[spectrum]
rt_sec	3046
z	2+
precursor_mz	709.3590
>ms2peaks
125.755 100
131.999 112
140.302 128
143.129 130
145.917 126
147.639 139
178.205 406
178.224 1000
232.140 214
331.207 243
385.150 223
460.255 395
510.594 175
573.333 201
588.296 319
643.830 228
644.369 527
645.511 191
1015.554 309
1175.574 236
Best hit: ELC[+57.0215]EK[+114.0429]AIEVGR
Chance of being right: 0.99
Protein's organism: Homo sapiens
Order not shown by the fragments: E1-L2, E4-K5, G10-R11
Peak identities: 232.14 (y2), 331.21 (y3), 385.15 (b3-H2O), 460.26 (y4), 573.33 (y5), 588.30 (y9++), 644.37 (y6), 1015.55 (y8), 1175.57 (y9)

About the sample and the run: Sample organism: Homo sapiens. Recorded for this sample: strain: HEK293T; material: cells; extract: K-ε-GG ubiquitin remnant peptide enrichment. Digestion: trypsin. Tandem mass spectra were obtained on Orbitrap Fusion Lumos by means of HCD fragmentation.